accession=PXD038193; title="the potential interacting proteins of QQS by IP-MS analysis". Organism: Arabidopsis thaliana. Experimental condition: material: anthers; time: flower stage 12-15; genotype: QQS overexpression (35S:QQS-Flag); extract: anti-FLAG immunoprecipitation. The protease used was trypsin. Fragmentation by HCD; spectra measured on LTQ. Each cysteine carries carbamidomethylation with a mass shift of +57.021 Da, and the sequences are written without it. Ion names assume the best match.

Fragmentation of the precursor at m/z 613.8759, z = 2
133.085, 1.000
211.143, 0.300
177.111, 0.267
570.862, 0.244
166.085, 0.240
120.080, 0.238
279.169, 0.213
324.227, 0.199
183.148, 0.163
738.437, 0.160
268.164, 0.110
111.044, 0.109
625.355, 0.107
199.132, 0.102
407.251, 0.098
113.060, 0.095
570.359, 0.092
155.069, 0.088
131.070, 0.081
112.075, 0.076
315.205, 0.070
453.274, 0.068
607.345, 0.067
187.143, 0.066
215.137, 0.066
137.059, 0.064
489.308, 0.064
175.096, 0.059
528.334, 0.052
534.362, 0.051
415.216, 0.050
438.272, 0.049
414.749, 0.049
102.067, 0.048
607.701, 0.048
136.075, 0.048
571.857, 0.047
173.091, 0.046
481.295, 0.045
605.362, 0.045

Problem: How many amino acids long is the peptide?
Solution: 11 residues long.

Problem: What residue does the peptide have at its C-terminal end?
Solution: Phenylalanine (F)

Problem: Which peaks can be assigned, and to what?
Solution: 166.085 = y1, 279.169 = y2, 489.308 = y4, 173.091 = b2, 415.216 = b4, 625.355 = b6, 738.437 = b7, 268.164 = b3-H2O, 607.345 = b6-H2O, 605.362 = precursor-NH3^2, 324.227 = internal PII, 534.362 = internal PIIPI, 120.080 = imm F

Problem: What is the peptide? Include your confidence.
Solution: ATIEPIIPIIF
Confidence in the match: 0.99

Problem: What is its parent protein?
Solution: Kinesin-like protein KIN-13A (KIN13A, Q940B8), residues 261 to 271; number of other genes with the same peptide: 1.

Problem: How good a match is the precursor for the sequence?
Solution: The error is +4.1 ppm relative to the theoretical m/z of 613.8734.